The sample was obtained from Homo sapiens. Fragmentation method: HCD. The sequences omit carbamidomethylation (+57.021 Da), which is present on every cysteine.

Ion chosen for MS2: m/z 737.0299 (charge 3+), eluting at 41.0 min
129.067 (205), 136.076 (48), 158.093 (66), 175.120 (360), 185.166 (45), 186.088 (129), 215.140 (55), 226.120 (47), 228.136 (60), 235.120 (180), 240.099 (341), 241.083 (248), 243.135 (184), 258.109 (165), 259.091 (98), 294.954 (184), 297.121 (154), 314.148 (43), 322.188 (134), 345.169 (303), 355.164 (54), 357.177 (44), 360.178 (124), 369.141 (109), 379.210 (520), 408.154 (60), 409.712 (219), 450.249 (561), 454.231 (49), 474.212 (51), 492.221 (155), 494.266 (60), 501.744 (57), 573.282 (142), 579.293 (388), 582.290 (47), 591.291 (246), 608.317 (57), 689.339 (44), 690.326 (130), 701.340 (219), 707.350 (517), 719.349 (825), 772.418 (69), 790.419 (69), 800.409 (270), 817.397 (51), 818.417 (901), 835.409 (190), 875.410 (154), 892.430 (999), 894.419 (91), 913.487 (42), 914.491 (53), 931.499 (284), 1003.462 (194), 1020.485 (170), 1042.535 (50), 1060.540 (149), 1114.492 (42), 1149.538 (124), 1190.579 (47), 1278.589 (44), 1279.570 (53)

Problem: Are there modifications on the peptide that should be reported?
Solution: No reportable modification.

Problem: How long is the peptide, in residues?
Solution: Number of residues: 19.

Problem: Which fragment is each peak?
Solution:
ion	m/z
y1 +R	175.120
y2 +F	322.188
y3 +G	379.210
y4 +A	450.249
y5 +E	579.293
y6 +Q	707.350
y7 +Q	835.409
y8 +G	892.430
y9 +Q	1020.485
y10 +E	1149.538
b2 +HP	235.120
b4 +QE	492.221
b5 +V	591.291
b6 +Q	719.349
b6^2	360.178
b7 +V	818.417
b7^2	409.712
b8 +L	931.499
b9 +E	1060.540
y1-NH3	158.093
y6-H2O	689.339
y6-NH3	690.326
y7-H2O	817.397
y8-NH3	875.410
y9-NH3	1003.462
y9-H2O^2	501.744
b3-H2O	345.169
b4-H2O	474.212
b5-H2O	573.282
b6-H2O	701.340
b7-H2O	800.409
b8-H2O	913.487
b9-H2O	1042.535
a7	790.419
internal-AG	129.067
internal-QG	186.088
internal-LE-CO	215.140
internal-PQ	226.120
internal-VQ	228.136
internal-QE-H2O	240.099
internal-EE-H2O	241.083
internal-LE	243.135
internal-QE	258.109
internal-EE	259.091
internal-QGQ	314.148
internal-PQE	355.164
internal-QEV	357.177
internal-PQEV	454.231
internal-PQEVQ	582.290

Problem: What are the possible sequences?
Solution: HPQEVQVLEEQGQQEAGFR (prob. 99%)